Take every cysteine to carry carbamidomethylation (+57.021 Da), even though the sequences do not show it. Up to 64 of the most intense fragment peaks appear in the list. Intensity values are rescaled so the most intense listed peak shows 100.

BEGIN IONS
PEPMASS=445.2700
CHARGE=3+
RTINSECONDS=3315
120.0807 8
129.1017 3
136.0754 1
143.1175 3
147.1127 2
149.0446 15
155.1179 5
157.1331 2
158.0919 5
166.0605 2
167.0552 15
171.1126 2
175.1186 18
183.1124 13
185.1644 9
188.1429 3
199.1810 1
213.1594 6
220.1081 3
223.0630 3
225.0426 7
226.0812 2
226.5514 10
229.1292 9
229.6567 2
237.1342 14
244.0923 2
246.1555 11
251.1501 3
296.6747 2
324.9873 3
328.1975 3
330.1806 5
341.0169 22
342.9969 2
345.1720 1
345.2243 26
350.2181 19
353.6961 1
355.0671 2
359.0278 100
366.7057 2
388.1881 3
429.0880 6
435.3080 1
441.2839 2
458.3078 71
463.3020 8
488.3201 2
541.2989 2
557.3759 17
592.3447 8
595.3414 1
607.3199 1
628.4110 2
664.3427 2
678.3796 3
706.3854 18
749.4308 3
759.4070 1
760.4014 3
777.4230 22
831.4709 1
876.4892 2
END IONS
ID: VHLIENAVLVAR
Confidence in the match: very strong
Mods: none
Chemical formula: C60H104N18O16
Calculated monoisotopic mass: 1332.7878 Da
Intensity explained: 54%
Protein: Phosphate butyryltransferase (CBS1_01035, A0ABX5QPS2)
Protein positions: 150-161
Measured neutral mass: 1332.788 Da
Stretches of unproven order: V1-H2
Peak assignments: 175.12 is y1; 246.16 is y2; 345.22 is y3; 458.31 is y4; 229.66 is y4^2; 557.38 is y5; 628.41 is y6; 237.13 is b2; 350.22 is b3; 463.30 is b4; 592.34 is b5; 296.67 is b5^2; 706.39 is b6; 353.70 is b6^2; 777.42 is b7; 876.49 is b8; 158.09 is y1-17; 229.13 is y2-17; 328.20 is y3-17; 441.28 is y4-17; 759.41 is b7-18; 760.40 is b7-17; 435.31 is a4; 749.43 is a7; 143.12 is AV-28 internal; 171.11 is AV internal; 185.16 is VL-28 internal; 213.16 is VL internal; 226.08 is EN-18 internal; 244.09 is EN internal; 251.15 is HL internal

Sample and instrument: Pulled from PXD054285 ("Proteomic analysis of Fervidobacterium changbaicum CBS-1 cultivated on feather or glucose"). Species of origin: Fervidobacterium changbaicum. Comparative shotgun proteomics of the thermophilic bacterium Fervidobacterium changbaicum CBS-1 grown anaerobically on chicken feather or glucose as sole carbon source. Cellular proteome and exoproteome were analysed to find enzymes involved in feather keratin degradation. Conditions of this sample: strain: CBS-1; genome: CP026721. Proteolysis: trypsin. Which instrument? Orbitrap Exploris 480.